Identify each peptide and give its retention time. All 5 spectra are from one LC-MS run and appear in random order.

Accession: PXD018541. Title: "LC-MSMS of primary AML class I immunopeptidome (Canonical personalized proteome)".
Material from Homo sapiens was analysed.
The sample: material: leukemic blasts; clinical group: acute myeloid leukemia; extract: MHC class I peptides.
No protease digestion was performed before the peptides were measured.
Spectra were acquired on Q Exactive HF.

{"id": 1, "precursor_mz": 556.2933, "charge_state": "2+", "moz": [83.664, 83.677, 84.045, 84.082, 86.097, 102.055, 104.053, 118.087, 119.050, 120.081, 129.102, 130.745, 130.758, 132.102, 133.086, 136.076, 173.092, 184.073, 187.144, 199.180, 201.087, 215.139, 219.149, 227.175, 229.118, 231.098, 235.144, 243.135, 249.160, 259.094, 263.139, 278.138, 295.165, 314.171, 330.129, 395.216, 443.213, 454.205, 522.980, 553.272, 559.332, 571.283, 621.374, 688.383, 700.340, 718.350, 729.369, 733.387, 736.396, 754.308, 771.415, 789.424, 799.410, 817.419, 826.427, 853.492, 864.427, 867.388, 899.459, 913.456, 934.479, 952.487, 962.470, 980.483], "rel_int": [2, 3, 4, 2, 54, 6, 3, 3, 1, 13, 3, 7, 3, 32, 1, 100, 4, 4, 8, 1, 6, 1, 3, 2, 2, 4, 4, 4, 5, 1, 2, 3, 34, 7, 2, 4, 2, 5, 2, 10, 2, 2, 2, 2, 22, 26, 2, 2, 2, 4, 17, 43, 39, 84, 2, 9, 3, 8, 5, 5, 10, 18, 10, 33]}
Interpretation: EEGRVFVYI
Conf.: 99%
Assigned peaks: 84.045 -> imm(E-H2O) | 86.097 -> imm(L/I) | 102.055 -> a_1 | 120.081 -> imm(F) | 132.102 -> y_1 | 136.076 -> imm(Y) | 231.098 -> a_2 | 235.144 -> internal VY-CO | 259.094 -> b_2 | 263.139 -> internal VY | 295.165 -> y_2 | 454.205 -> b_4-H2O | 553.272 -> b_5-H2O | 571.283 -> b_5 | 700.340 -> b_6-H2O | 718.350 -> b_6 | 789.424 -> a_7 | 799.410 -> b_7-H2O | 817.419 -> b_7 | 853.492 -> y_7 | 952.487 -> a_8 | 962.470 -> b_8-H2O | 980.483 -> b_8
Retention time: 83.3 min

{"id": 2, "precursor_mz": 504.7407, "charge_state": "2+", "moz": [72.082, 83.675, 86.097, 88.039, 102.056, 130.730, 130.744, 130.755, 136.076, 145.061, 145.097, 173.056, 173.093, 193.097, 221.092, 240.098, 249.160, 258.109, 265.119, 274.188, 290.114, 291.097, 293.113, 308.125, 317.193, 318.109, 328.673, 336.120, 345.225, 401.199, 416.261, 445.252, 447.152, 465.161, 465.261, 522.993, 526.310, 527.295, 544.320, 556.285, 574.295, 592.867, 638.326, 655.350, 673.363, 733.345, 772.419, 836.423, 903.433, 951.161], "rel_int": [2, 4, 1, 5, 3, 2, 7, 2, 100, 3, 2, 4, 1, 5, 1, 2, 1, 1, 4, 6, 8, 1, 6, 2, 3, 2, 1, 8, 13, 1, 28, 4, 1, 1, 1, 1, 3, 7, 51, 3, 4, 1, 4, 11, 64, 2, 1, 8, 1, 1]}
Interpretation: DGYEQAARV
Conf.: 99%
Assigned peaks: 72.082 -> imm(V) | 88.039 -> a_1 | 102.056 -> imm(E) | 136.076 -> imm(Y) | 145.061 -> a_2 | 173.056 -> b_2 | 193.097 -> internal GY-CO | 221.092 -> internal GY | 240.098 -> internal EQ-H2O | 258.109 -> internal EQ | 265.119 -> internal YE-CO | 274.188 -> y_2 | 293.113 -> internal YE | 308.125 -> a_3 | 318.109 -> b_3-H2O | 328.673 -> y_6-NH3^2+ | 336.120 -> b_3 | 345.225 -> y_3 | 416.261 -> y_4 | 447.152 -> b_4-H2O | 465.161 -> b_4 | 527.295 -> y_5-NH3 | 544.320 -> y_5 | 655.350 -> y_6-H2O | 673.363 -> y_6 | 836.423 -> y_7
Retention time: 33.7 min

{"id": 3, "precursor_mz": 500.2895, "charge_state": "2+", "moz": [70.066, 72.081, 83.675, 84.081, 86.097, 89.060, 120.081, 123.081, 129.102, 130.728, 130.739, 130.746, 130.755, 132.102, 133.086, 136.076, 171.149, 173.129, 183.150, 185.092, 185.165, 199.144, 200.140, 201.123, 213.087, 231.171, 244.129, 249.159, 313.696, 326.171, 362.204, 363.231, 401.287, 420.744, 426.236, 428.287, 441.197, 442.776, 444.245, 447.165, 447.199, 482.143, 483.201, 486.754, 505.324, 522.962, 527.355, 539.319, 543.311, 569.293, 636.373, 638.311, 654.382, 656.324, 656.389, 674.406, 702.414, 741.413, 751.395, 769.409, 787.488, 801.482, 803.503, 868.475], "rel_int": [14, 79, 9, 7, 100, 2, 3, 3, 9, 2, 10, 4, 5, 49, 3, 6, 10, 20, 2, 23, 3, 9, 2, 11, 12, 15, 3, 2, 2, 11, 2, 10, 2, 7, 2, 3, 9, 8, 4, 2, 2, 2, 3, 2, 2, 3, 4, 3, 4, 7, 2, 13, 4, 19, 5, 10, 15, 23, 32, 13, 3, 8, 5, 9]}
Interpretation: DPLDKSIVI
Conf.: 99%
Assigned peaks: 70.066 -> imm(P) | 72.081 -> imm(V) | 84.081 -> imm(K-NH3) | 86.097 -> imm(L/I) | 132.102 -> y_1 | 173.129 -> internal SI-CO | 185.092 -> a_2 | 201.123 -> internal SI | 213.087 -> b_2 | 231.171 -> y_2 | 244.129 -> internal DK | 326.171 -> b_3 | 428.287 -> internal KSIV | 441.197 -> b_4 | 442.776 -> y_8^2+ | 444.245 -> internal LDKS | 569.293 -> b_5 | 638.311 -> b_6-H2O | 654.382 -> internal PLDKSI | 656.324 -> b_6 | 674.406 -> y_6 | 741.413 -> a_7 | 751.395 -> b_7-H2O | 769.409 -> b_7 | 787.488 -> y_7 | 868.475 -> b_8
Retention time: 72.7 min

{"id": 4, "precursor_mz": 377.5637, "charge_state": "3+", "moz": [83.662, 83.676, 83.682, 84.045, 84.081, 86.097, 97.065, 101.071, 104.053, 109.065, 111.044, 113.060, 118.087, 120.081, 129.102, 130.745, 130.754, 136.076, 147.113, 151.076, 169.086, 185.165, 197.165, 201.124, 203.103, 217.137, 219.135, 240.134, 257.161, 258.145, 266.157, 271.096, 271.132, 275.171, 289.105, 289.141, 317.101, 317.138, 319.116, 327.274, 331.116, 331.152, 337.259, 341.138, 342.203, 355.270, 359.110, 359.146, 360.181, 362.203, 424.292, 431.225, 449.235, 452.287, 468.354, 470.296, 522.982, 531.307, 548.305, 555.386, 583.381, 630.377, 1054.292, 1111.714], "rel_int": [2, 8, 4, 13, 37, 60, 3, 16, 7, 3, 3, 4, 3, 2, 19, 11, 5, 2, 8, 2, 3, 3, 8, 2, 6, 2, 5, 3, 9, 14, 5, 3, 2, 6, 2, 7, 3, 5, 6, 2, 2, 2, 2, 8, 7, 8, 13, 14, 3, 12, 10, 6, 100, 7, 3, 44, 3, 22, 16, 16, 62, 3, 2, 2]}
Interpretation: KLIDIVSSQK
Conf.: 99%
Assigned peaks: 84.045 -> imm(Q-NH3) | 84.081 -> imm(K-NH3) | 86.097 -> imm(L/I) | 101.071 -> imm(Q) | 129.102 -> y_1-H2O | 147.113 -> y_1 | 257.161 -> y_2-H2O | 258.145 -> y_2-NH3 | 275.171 -> y_2 | 327.274 -> a_3 | 337.259 -> b_3-H2O | 342.203 -> internal LID | 355.270 -> b_3 | 362.203 -> y_3 | 431.225 -> y_4-H2O | 449.235 -> y_4 | 452.287 -> b_4-H2O | 470.296 -> b_4 | 548.305 -> y_5 | 555.386 -> a_5 | 583.381 -> b_5
Retention time: 50.8 min

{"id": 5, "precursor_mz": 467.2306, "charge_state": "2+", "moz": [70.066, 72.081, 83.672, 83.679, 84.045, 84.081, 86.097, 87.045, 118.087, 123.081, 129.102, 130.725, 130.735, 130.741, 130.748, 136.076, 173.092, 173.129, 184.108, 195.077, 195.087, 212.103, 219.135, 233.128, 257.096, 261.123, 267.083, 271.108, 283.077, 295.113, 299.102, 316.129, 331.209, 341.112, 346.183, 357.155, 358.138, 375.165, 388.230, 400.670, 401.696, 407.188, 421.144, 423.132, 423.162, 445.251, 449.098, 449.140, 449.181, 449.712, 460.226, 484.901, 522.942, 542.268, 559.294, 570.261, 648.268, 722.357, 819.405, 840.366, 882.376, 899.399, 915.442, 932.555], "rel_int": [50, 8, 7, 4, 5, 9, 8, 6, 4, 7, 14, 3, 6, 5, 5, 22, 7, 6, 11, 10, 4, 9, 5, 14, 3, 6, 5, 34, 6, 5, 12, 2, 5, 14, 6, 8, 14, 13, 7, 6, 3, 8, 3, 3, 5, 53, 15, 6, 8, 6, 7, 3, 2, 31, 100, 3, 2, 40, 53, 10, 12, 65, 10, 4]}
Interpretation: NPYNGGGRV
Conf.: 99%
Assigned peaks: 70.066 -> imm(P) | 72.081 -> imm(V) | 118.087 -> y_1 | 136.076 -> imm(Y) | 184.108 -> a_2 | 195.077 -> b_2-NH3 | 212.103 -> b_2 | 233.128 -> internal PY-CO | 261.123 -> internal PY | 331.209 -> y_3 | 357.155 -> b_3-H2O | 358.138 -> b_3-NH3 | 375.165 -> b_3 | 388.230 -> y_4 | 401.696 -> y_8-NH3^2+ | 445.251 -> y_5 | 542.268 -> y_6-NH3 | 559.294 -> y_6 | 722.357 -> y_7 | 819.405 -> y_8
Retention time: 24.1 min